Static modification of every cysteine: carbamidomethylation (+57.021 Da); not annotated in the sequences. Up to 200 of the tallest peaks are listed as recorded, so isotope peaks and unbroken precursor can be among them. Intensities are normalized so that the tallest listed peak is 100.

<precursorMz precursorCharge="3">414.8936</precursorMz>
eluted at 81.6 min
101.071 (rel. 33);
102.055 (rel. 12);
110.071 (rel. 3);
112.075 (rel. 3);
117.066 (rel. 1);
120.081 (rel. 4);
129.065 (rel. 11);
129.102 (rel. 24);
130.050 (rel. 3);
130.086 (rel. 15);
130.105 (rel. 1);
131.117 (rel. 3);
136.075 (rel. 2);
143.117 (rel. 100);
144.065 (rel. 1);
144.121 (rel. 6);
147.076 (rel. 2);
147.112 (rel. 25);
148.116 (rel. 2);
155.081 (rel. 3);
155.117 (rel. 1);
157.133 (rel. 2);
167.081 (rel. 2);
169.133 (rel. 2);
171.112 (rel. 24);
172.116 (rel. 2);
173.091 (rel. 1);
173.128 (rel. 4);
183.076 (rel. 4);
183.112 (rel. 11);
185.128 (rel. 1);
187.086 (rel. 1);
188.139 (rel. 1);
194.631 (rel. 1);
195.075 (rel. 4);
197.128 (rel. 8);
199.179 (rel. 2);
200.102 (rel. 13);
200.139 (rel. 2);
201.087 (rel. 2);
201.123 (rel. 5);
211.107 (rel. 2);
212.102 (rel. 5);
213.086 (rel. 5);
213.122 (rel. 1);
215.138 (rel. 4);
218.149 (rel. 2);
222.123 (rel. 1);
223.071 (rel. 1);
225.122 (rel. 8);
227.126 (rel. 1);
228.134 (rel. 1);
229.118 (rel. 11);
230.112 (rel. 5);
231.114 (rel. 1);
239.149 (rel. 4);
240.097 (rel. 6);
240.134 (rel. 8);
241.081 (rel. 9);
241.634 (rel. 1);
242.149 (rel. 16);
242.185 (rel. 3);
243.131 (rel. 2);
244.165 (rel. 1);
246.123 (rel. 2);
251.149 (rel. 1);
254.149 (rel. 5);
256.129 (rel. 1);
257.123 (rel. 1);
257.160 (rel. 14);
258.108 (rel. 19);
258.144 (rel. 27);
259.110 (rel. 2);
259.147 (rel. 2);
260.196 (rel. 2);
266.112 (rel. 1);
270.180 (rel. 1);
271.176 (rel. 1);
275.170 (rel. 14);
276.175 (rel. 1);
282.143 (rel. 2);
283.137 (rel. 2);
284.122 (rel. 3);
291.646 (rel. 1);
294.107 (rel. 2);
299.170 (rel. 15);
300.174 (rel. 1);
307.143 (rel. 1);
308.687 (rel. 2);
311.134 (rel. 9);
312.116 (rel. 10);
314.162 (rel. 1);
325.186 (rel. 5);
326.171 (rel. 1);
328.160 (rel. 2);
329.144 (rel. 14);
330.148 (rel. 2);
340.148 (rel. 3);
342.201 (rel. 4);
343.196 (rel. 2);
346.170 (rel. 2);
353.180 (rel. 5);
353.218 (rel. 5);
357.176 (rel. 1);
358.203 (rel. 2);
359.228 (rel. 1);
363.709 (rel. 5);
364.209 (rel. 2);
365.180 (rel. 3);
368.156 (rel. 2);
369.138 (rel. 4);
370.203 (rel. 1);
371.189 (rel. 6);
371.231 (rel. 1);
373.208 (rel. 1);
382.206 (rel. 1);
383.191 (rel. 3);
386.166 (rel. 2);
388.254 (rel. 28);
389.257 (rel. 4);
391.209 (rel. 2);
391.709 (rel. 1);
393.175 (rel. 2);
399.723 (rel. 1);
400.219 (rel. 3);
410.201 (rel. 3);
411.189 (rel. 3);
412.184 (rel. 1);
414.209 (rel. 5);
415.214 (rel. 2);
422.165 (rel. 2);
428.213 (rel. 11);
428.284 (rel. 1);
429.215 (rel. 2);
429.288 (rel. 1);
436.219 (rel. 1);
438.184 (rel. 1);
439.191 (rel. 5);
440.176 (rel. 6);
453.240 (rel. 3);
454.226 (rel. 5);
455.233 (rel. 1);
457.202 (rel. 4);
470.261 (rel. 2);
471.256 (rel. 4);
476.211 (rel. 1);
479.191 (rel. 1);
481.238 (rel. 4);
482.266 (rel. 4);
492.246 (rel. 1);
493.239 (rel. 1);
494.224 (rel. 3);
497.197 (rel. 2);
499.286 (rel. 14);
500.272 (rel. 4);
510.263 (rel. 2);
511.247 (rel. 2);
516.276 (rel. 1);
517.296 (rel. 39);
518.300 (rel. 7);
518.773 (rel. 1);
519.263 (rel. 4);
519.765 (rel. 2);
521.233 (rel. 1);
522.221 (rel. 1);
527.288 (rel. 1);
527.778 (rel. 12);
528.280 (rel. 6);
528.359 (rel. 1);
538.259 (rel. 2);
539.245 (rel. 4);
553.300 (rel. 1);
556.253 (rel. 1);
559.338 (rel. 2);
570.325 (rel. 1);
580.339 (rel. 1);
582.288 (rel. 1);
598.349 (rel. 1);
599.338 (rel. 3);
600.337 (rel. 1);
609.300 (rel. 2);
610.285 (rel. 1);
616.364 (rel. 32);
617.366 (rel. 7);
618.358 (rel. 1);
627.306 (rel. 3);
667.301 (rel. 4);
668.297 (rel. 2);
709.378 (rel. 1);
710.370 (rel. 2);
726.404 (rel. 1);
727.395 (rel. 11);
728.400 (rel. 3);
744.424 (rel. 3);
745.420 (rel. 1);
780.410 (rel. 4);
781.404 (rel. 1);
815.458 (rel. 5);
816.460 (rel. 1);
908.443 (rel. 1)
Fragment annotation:
- 147.112: y1
- 275.170: y2
- 388.254: y3
- 194.631: y3^2
- 517.296: y4
- 616.364: y5
- 308.687: y5^2
- 744.424: y6
- 815.458: y7
- 171.112: b2
- 299.170: b3
- 428.213: b4
- 627.306: b6
- 129.102: y1-H2O
- 130.086: y1-NH3
- 257.160: y2-H2O
- 258.144: y2-NH3
- 371.231: y3-NH3
- 499.286: y4-H2O
- 500.272: y4-NH3
- 598.349: y5-H2O
- 599.338: y5-NH3
- 726.404: y6-H2O
- 727.395: y6-NH3
- 363.709: y6-H2O^2
- 399.723: y7-NH3^2
- 527.778: y9-H2O^2
- 282.143: b3-NH3
- 410.201: b4-H2O
- 411.189: b4-NH3
- 481.238: b5-H2O
- 609.300: b6-H2O
- 610.285: b6-NH3
- 143.117: a2
- 271.176: a3
- 400.219: a4
- 173.091: int(EA-CO)
- 183.076: int(EA-H2O)
- 200.102: int(AQ)
- 200.139: int(QV-CO)
- 201.087: int(EA)
- 201.123: int(VE-CO)
- 211.107: int(VE-H2O)
- 215.138: int(EL-CO)
- 225.122: int(EL-H2O)
- 228.134: int(QV)
- 229.118: int(VE)
- 230.112: int(QE-CO)
- 240.097: int(QE-H2O)
- 242.149: int(IQ)
- 243.131: int(EL)
- 258.108: int(QE)
- 311.134: int(QEA-H2O)
- 329.144: int(QEA)
- 342.201: int(VEL)
- 353.180: int(IQE-H2O)
- 357.176: int(QVE)
- 371.189: int(IQE)
- 457.202: int(QEAQ)
- 470.261: int(QVEL)
- 101.071: immonium Q
- 102.055: immonium E
- 130.105: y1-H2O 13C
- 144.121: a2 13C
- 148.116: y1 13C
- 172.116: b2 13C
- 231.114: int(QE-CO) 13C
- 259.110: int(QE) 13C
- 259.147: y2-NH3 13C
- 276.175: y2 13C
- 300.174: b3 13C
- 330.148: int(QEA) 13C
- 364.209: y6-H2O^2 13C
- 389.257: y3 13C
- 429.215: b4 13C
- 518.300: y4 13C
- 528.280: y9-H2O^2 13C
- 600.337: y5-NH3 13C
- 617.366: y5 13C
- 728.400: y6-NH3 13C
- 745.420: y6 13C
- 816.460: y7 13C
Assignment: GIQEAQVELQK
Posterior probability: 0.99
PTMs: none; Elemental formula: C53H91N15O19; Monoisotopic mass: 1241.6616 Da; Share of listed intensity explained: 70%; Cleavages seen: 9 of 10; Protein's organism: Homo sapiens; Neutral mass: 1241.659 Da

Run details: The sample is from Homo sapiens. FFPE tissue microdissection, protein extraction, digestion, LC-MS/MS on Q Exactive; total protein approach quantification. Experimental condition: material: colorectal tissue, microdissected cells (FFPE); clinical group: normal mucosa. Protein digestion was performed with trypsin. Fragmentation mode: HCD.